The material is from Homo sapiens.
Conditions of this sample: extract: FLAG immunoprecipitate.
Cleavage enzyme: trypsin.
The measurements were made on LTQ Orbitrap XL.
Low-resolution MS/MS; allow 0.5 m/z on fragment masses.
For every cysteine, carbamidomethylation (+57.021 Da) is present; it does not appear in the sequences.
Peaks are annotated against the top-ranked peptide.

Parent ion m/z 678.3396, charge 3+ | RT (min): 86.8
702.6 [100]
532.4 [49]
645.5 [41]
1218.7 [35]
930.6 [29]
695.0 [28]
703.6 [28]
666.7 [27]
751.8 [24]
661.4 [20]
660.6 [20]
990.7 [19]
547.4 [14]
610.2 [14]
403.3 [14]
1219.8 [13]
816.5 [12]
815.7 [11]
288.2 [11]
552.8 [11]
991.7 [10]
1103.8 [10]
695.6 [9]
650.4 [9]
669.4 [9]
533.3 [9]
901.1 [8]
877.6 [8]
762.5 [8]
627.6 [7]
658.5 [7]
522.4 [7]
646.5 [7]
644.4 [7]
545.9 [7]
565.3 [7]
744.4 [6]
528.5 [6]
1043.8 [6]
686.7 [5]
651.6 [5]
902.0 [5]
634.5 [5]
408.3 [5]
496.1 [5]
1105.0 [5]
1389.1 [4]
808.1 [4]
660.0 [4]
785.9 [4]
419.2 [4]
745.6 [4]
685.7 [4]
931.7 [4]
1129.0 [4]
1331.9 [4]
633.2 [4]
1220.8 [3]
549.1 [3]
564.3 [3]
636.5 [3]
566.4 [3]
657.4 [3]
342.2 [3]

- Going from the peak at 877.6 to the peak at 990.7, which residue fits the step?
  The two peaks differ by 113.1; this matches leucine or isoleucine (L/I), residue mass 113.1.

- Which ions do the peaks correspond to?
  403.3  y(3)
532.4  y(4)
645.5  y(5)
702.6  y(6)
815.7  y(7)
930.6  y(8)
1043.8  y(9)
522.4  y(9) 2+
636.5  y(11) 2+
808.1  y(14) 2+
901.1  y(15) 2+
419.2  b(3)
547.4  b(4)
634.5  b(5)
762.5  b(6)
877.6  b(7)
990.7  b(8)
1218.7  b(10)
610.2  b(10) 2+
1331.9  b(11)
666.7  b(11) 2+
695.0  b(12) 2+
751.8  b(13) 2+
744.4  b(6)-H2O
657.4  b(11)-H2O 2+
533.3  y(4) M+1
646.5  y(5) M+1
703.6  y(6) M+1
745.6  b(6)-H2O M+1
931.7  y(8) M+1
991.7  b(8) M+1
1219.8  b(10) M+1

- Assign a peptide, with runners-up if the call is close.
  TMWQSQDLLDLGLEDLR [99%]

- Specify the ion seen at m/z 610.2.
  Assignment for m/z 610.2: b(10) 2+, i.e. the first 10 residues (TMWQSQDLLD), charge 2+.

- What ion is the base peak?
  The ion observed at m/z 702.6 is y(6). It represents the last 6 residues (GLEDLR), charge 1+.

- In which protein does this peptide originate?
  2'-5'-oligoadenylate synthase-like protein (OASL, Q15646), residues 111 to 127.

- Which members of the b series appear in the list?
  b3, b4, b5, b6, b7, b8, b10, b11, b12 and b13.